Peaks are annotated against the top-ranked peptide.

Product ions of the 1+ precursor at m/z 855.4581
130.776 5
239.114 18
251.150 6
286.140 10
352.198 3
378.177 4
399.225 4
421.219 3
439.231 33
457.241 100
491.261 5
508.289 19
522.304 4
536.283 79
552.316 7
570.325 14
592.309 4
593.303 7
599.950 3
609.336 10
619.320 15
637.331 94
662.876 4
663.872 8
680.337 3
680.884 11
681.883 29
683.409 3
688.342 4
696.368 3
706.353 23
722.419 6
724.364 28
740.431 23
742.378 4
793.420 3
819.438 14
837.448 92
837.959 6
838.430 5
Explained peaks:
457.241 → y4
570.325 → y5
683.409 → y6
740.431 → y7
286.140 → b3
399.225 → b4
536.283 → b5
637.331 → b6
724.364 → b7
439.231 → y4-H2O
552.316 → y5-H2O
722.419 → y7-H2O
619.320 → b6-H2O
706.353 → b7-H2O
508.289 → a5
609.336 → a6
696.368 → a7
837.448 → parent-H2O
838.430 → parent-NH3
239.114 → HT internal
251.150 → IH internal
352.198 → IHT internal
Best match: DGLIHTSL (prob. 0.99)
Mods: none; Monoisotopic mass: 854.4498 Da; Precursor error: +1.2 ppm; Bonds covered: 7 of 7; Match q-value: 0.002; Taxon: Homo sapiens; Measured neutral mass: 854.451 Da; Residues whose order the peaks leave open: none

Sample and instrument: Species: Homo sapiens. Recorded for this sample: material: leukemic blasts; clinical group: acute myeloid leukemia; extract: MHC class I peptides. Enzyme: none (no digestion step). The experiment used Q Exactive HF as its mass spectrometer.